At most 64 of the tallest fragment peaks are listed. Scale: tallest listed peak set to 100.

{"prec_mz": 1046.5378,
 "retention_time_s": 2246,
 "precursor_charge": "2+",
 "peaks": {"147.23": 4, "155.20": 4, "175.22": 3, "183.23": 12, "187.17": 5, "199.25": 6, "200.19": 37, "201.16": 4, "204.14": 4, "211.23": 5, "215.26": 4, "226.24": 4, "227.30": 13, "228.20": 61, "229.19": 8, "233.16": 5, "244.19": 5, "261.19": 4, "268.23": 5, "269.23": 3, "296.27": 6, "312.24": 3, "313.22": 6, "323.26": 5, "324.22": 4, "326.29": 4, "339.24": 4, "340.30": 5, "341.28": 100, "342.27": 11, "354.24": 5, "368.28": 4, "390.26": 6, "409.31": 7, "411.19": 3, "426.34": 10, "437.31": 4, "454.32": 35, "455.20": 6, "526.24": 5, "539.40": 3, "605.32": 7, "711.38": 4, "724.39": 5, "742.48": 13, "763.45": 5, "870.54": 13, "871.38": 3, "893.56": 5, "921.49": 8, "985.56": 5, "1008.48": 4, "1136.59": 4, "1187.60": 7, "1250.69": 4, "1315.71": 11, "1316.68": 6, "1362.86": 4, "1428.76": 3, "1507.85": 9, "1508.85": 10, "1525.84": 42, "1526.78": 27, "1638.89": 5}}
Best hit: NIILLPIGASDDGAHSQNEK
Certainty: near certain
Modified residues: none
Chemical formula: C89H146N26O32
Theoretical neutral mass: 2091.0596 Da
Intensity explained: 71%
Cleavages seen: 13 of 19
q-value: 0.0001
Protein: Cytosolic non-specific dipeptidase (412393, A0A7M7R5Q5)
Protein positions: 437-456
Protein's organism: Apis mellifera
Labelled peaks: y1 (147.23) | y3 (390.26) | y5 (605.32) | y6 (742.48) | y8 (870.54) | y9 (985.56) | y11 (1187.60) | y13 (1315.71) | y14 (1428.76) | y15 (1525.84) | y15++ (763.45) | y16 (1638.89) | b2 (228.20) | b3 (341.28) | b4 (454.32) | y6-H2O (724.39) | y15-H2O (1507.85) | y15-NH3 (1508.85) | b2-NH3 (211.23) | b3-H2O (323.26) | b4-NH3 (437.31) | a2 (200.19) | a3 (313.22) | a4 (426.34) | a5 (539.40) | b4 isotope (455.20) | y8 isotope (871.38) | y13 isotope (1316.68) | y15 isotope (1526.78)

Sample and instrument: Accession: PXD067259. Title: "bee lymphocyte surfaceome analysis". Species of origin: Apis mellifera. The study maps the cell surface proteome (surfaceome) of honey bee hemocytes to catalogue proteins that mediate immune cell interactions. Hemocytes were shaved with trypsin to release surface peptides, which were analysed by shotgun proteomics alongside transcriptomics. The sample: material: hemocytes; extract: cell-surface tryptic shaving peptides. Protein digestion was performed with trypsin. Note that the data were acquired on Orbitrap Exploris 240 with HCD fragmentation. Fragments were measured at unit resolution, so match them within 0.5 m/z.